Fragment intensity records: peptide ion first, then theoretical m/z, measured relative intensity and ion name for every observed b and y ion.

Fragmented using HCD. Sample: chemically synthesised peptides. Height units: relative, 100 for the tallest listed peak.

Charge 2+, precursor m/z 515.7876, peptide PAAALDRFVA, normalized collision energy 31
169.097		53.0 <b2>
240.134		28.0 <b3>
311.171		8.0 <b4>
421.730		17.0 <b8++>
492.293		10.0 <y4>
607.320		12.0 <y5>
695.383		7.0 <b7>
720.404		28.0 <y6>
791.441		38.0 <y7>
862.478		100.0 <y8>
933.515		74.0 <y9>

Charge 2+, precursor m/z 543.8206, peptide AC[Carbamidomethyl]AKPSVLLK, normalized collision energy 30
147.113		57.0 <y1>
232.075		44.0 <b2>
260.197		35.0 <y2>
303.112		26.0 <b3>
373.281		11.0 <y3>
392.768		4.0 <y7++>
414.226		6.0 <b8++>
428.287		4.0 <y8++>
470.768		1.0 <b9++>
472.349		2.0 <y4>
508.302		45.0 <y9++>
528.260		1.0 <b5>
559.381		1.0 <y5>
615.292		1.0 <b6>
656.434		100.0 <y6>
714.360		32.0 <b7>
784.529		25.0 <y7>
827.444		47.0 <b8>
855.566		58.0 <y8>
940.528		29.0 <b9>

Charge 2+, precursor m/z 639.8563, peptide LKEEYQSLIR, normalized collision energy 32
175.119		9.0 <y1>
242.186		18.0 <b2>
288.203		2.0 <y2>
371.229		11.0 <b3>
401.287		2.0 <y3>
488.319		9.0 <y4>
500.271		2.0 <b4>
583.314		40.0 <y9++>
616.378		12.0 <y5>
779.441		24.0 <y6>
908.484		34.0 <y7>
991.509		1.0 <b8>
1037.526		100.0 <y8>
1165.621		3.0 <y9>

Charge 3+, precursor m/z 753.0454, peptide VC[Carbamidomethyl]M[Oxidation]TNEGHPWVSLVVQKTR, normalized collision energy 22
260.106		50.0 <b2>
656.890		33.3 <y11++>
875.473		16.7 <y15++>
925.997		50.0 <y16++>
999.515		100.0 <y17++>

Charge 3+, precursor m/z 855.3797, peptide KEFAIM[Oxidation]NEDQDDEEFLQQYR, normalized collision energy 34
175.119		82.9 <y1>
258.145		14.3 <b2>
338.182		48.6 <y2>
405.213		17.1 <b3>
466.241		60.0 <y3>
476.250		17.1 <b4>
589.334		45.7 <b5>
594.299		100.0 <y4>
707.383		88.6 <y5>
726.801		5.7 <b12++>
736.370		17.1 <b6>
850.413		8.6 <b7>
854.452		88.6 <y6>
979.455		8.6 <b8>
983.495		45.7 <y7>
1094.482		20.0 <b9>
1112.537		20.0 <y8>
1227.564		11.4 <y9>
1342.591		11.4 <y10>

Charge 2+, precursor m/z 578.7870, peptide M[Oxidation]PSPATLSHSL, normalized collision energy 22
110.071		3.0 <immonium H>
132.102		4.0 <y1>
219.134		11.0 <y2>
245.095		76.0 <b2>
332.127		44.0 <b3>
356.193		10.0 <y3>
413.227		5.0 <y8++>
443.225		17.0 <y4>
456.743		42.0 <y9++>
469.724		36.0 <b9++>
500.217		5.0 <b5>
505.269		5.0 <y10++>
513.240		59.0 <b10++>
556.309		25.0 <y5>
601.265		5.0 <b6>
657.357		15.0 <y6>
714.349		5.0 <b7>
728.394		4.0 <y7>
801.381		8.0 <b8>
825.446		100.0 <y8>
912.479		34.0 <y9>
938.440		6.0 <b9>
1009.531		12.0 <y10>

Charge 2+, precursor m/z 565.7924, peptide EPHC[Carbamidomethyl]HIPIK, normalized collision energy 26
147.113		16.0 <y1>
227.103		2.0 <b2>
260.197		3.0 <y2>
357.250		48.0 <y3>
364.162		1.0 <b3>
452.745		100.0 <y7++>
470.334		6.0 <y4>
492.740		1.0 <b8++>
501.271		32.0 <y8++>
607.393		5.0 <y5>
661.251		1.0 <b5>
767.423		11.0 <y6>
774.335		10.0 <b6>
904.482		7.0 <y7>
984.472		3.0 <b8>

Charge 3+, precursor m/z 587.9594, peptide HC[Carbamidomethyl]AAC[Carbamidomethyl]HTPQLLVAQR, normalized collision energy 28
175.119		8.0 <y1>
298.097		23.0 <b2>
303.178		3.0 <y2>
369.134		39.0 <b3>
374.215		11.0 <y3>
419.658		76.0 <b7++>
440.171		5.0 <b4>
462.785		64.0 <y8++>
473.283		19.0 <y4>
513.309		8.0 <y9++>
532.213		20.0 <b9++>
586.367		27.0 <y5>
588.755		12.0 <b10++>
600.202		17.0 <b5>
645.298		8.0 <b11++>
661.854		1.0 <y11++>
694.832		1.0 <b12++>
697.372		2.0 <y12++>
699.451		28.0 <y6>
732.891		15.0 <y13++>
737.261		13.0 <b6>
812.906		28.0 <y14++>
827.510		11.0 <y7>
838.308		23.0 <b7>
924.562		100.0 <y8>
1025.610		8.0 <y9>
1162.669		1.0 <y10>

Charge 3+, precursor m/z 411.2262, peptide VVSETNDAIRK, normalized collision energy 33
147.113		35.0 <y1>
199.144		21.0 <b2>
244.171		2.0 <y4++>
301.685		3.0 <y5++>
303.214		19.0 <y2>
358.706		9.0 <y6++>
409.230		28.0 <y7++>
416.298		21.0 <y3>
473.751		8.0 <y8++>
487.335		59.0 <y4>
517.267		25.0 <y9++>
566.801		3.0 <y10++>
602.362		56.0 <y5>
716.405		60.0 <y6>
817.453		100.0 <y7>
929.457		4.0 <b9>
946.495		12.0 <y8>
1033.527		14.0 <y9>

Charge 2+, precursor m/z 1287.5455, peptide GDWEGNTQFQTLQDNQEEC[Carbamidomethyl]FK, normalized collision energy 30
147.113		8.0 <y1>
294.181		38.0 <y2>
359.135		33.0 <b3>
454.212		80.0 <y3>
488.178		23.0 <b4>
545.199		8.0 <b5>
583.254		68.0 <y4>
712.297		64.0 <y5>
760.290		35.0 <b7>
840.356		34.0 <y6>
888.348		16.0 <b8>
954.399		93.0 <y7>
1035.417		22.0 <b9>
1069.426		100.0 <y8>
1197.484		83.0 <y9>
1310.568		54.0 <y10>
1411.616		89.0 <y11>
1539.674		25.0 <y12>
1686.743		32.0 <y13>

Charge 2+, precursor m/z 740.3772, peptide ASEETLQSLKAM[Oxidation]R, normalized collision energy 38
159.076		58.1 <b2>
175.119		77.4 <y1>
288.119		45.2 <b3>
322.154		12.9 <y2>
361.205		3.2 <y6++>
393.191		41.9 <y3>
417.162		38.7 <b4>
425.234		6.5 <y7++>
481.776		9.7 <y8++>
518.209		35.5 <b5>
521.286		51.6 <y4>
532.300		6.5 <y9++>
596.821		3.2 <y10++>
631.293		12.9 <b6>
634.370		32.3 <y5>
721.403		100.0 <y6>
849.461		93.6 <y7>
962.545		41.9 <y8>
1063.593		32.3 <y9>
1192.635		12.9 <y10>

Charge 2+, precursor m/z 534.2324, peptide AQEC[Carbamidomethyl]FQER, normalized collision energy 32
175.119		11.0 <y1>
200.103		38.0 <b2>
304.162		11.0 <y2>
329.146		7.0 <b3>
370.163		2.0 <y5++>
432.220		14.0 <y3>
498.714		1.0 <y7++>
579.289		23.0 <y4>
739.319		40.0 <y5>
868.362		100.0 <y6>